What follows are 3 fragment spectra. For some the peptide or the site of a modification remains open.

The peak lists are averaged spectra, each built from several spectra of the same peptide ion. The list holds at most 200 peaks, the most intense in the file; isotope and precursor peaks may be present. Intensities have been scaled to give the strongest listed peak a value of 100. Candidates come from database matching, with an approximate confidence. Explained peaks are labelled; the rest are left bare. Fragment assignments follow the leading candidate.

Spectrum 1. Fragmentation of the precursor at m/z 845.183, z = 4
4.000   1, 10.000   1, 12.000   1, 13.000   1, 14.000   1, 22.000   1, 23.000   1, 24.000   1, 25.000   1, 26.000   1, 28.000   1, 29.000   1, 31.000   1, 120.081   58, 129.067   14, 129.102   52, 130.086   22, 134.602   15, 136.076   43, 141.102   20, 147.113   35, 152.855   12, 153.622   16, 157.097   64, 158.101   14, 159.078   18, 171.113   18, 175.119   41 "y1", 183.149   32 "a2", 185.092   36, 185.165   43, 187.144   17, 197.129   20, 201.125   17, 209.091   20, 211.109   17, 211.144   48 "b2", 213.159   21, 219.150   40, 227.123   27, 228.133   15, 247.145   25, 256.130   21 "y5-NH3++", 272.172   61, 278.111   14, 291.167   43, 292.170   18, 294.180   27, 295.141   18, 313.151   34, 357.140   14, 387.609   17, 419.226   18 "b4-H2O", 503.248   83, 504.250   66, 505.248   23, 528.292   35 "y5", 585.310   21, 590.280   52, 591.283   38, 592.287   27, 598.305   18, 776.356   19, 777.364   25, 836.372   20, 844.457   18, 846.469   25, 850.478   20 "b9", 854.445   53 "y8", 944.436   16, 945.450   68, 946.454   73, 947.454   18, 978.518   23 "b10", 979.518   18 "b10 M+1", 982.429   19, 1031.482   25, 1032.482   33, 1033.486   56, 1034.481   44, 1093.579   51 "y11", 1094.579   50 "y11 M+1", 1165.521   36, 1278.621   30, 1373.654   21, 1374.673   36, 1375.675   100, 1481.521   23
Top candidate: LPEPATGIAQPTPQQPATGN[Deamidated]AATAPAAPTQPAANR (tentative, 60%); or other (tentative, 40%)

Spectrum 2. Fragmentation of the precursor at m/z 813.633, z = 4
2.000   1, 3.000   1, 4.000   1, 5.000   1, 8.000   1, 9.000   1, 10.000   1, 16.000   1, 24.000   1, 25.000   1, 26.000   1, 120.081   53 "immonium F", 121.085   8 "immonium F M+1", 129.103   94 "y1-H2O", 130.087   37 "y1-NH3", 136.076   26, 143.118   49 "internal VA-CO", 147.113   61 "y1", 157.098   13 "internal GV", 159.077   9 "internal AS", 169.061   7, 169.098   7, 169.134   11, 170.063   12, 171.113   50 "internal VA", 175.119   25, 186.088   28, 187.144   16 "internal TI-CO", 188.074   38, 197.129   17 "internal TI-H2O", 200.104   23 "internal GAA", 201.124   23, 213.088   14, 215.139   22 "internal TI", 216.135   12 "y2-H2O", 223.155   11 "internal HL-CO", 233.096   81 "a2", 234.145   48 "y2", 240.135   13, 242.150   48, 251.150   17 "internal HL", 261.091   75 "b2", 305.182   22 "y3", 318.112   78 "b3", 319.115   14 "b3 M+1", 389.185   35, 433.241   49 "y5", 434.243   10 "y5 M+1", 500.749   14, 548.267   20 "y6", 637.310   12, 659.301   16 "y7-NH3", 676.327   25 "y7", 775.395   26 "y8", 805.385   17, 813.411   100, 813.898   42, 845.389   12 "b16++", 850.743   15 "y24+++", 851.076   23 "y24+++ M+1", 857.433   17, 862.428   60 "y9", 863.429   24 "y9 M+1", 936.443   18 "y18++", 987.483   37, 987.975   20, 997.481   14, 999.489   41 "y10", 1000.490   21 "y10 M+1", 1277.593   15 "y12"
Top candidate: MEGVAN[Deamidated]VHLDALEHGDTIAFMHSVQDGAASK (firm, 99%)
PTMs: deamidation on N6; Theoretical neutral mass: 3250.5023 Da; Cleavages seen: 15 of 30

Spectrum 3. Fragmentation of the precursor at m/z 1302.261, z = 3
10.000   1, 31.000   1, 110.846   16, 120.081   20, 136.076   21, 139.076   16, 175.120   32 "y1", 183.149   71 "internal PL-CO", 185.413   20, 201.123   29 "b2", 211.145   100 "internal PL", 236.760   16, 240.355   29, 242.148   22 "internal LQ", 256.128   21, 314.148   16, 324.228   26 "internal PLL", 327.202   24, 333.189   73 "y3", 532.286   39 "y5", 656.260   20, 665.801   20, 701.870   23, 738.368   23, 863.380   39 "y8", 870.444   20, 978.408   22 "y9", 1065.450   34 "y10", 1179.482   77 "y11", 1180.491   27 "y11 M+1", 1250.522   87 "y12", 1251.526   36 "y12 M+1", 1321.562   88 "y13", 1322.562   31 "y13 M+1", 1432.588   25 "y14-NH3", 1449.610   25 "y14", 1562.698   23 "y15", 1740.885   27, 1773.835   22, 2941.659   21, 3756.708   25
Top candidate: LSN[Deamidated]DELNMLGEMIGEQDIEPLLQAANSDSEDAQSAR (tentative, 50%); or LSNDELN[Deamidated]MLGEMIGEQDIEPLLQAANSDSEDAQSAR (tentative, 40%)
Positional isomers that this scan does not fully resolve.

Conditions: The sample under study is from Escherichia coli. Method used for fragmentation: HCD.